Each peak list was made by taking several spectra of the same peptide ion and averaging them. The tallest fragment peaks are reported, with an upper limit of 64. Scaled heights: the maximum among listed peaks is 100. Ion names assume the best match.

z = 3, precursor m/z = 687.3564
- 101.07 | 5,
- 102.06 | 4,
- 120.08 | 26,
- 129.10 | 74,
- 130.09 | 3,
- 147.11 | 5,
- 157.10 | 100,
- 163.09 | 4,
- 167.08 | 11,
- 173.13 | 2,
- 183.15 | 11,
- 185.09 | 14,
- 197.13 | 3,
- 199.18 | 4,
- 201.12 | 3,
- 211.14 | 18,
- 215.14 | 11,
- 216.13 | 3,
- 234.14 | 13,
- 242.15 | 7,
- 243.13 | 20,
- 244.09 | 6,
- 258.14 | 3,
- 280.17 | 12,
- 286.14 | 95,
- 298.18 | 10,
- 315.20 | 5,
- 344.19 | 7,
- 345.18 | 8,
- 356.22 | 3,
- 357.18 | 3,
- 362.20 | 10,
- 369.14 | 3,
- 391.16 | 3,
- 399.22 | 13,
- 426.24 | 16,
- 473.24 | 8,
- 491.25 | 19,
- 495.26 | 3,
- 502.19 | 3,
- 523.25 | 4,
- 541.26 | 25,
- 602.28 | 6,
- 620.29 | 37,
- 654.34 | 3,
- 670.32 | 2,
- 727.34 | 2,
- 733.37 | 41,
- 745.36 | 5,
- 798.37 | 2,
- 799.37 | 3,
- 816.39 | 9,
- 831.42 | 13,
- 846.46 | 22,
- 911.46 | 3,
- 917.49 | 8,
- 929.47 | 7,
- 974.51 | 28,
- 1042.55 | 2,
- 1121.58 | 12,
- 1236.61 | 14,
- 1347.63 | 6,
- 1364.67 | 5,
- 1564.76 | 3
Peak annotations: 101.07 [imm(Q)] | 102.06 [imm(E)] | 120.08 [imm(F)] | 129.10 [a1] | 130.09 [y1-17] | 147.11 [y1] | 157.10 [b1] | 167.08 [int PS-18] | 173.13 [int SL-28] | 183.15 [int LP-28] | 185.09 [int PS] | 201.12 [int SL] | 211.14 [int LP] | 215.14 [int EL-28] | 216.13 [y2-18] | 234.14 [y2] | 242.15 [int LQ] | 243.13 [int EL] | 244.09 [int QD] | 258.14 [a2] | 280.17 [int LPS-18] | 286.14 [b2] | 298.18 [int LPS] | 344.19 [y3-18] | 345.18 [y3-17] | 356.22 [int LLE] | 357.18 [int LQD] | 362.20 [y3] | 391.16 [int QDF] | 399.22 [b3] | 426.24 [int PSLQ] | 473.24 [y4-18] | 491.25 [y4] | 541.26 [int PSLQD] | 602.28 [y5-18] | 620.29 [y5] | 733.37 [y6] | 831.42 [y15^2+] | 846.46 [y7] | 917.49 [y8] | 974.51 [y9] | 1121.58 [y10] | 1236.61 [y11] | 1347.63 [y12-17] | 1364.67 [y12]
Top candidate: (carb)-LELPSLQDFGALLEEQSK
How sure: 0.99
Modifications: carbamylation on the N-terminus
Theoretical neutral mass: 2059.0474 Da
Taxon: Escherichia coli
Stretches of unproven order: P4-L6

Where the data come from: Species of origin: Escherichia coli. Fragmentation type: HCD.